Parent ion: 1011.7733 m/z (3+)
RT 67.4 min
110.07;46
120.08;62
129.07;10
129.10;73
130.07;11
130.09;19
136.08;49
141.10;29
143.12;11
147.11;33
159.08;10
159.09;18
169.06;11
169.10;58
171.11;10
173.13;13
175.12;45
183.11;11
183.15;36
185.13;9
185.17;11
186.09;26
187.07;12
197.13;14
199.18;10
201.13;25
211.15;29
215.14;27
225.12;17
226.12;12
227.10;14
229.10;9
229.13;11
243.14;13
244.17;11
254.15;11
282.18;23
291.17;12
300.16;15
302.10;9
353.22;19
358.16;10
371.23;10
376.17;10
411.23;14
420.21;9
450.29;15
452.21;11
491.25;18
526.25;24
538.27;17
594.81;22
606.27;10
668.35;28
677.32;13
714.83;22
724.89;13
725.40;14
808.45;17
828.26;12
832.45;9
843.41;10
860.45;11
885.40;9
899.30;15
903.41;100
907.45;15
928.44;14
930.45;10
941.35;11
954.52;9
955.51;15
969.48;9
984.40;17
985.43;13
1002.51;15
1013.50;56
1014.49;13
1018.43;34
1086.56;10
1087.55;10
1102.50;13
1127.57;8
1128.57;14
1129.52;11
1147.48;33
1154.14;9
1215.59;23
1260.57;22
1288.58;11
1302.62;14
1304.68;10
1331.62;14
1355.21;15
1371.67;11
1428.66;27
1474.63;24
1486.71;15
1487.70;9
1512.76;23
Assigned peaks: y1+ +K (147.11) | y3+ +GS (291.17) | y4+ +E (420.21) | y5+ +A (491.25) | y6+ +D (606.27) | y7+ +A (677.32) | y9+ +PE (903.41) | y9++ (452.21) | y10+ +D (1018.43) | y11+ +E (1147.48) | y12+ +L (1260.57) | y13+ +A (1331.62) | y14+ +P (1428.66) | y14++ (714.83) | b2+ +LG (171.11) | b4+ +LS (371.23) | b8+ (843.41) | y1-H2O+ (129.10) | y1-NH3+ (130.09) | y9-H2O+ (885.40) | b4-H2O+ (353.22) | a2+ (143.12) | int PAL (282.18) | int EDG (302.10) | int IDE (358.16) | int PALE (411.23) | int PALED (526.25)
Sequences that fit: {"LGLSIDEDGGDAEADM(ox)PALEDPEADAEGSK": "confident"}
Calculated mass: 3032.2928 Da
Mass error: +1.7 ppm
Bond coverage: 15 of 29
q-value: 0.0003
Order not shown by the fragments: L1-G2, L3-S4, I5-D8, G9-M16, P22-E23, G28-S29

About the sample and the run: The enzyme used for digestion was trypsin. How were the ions fragmented? By HCD.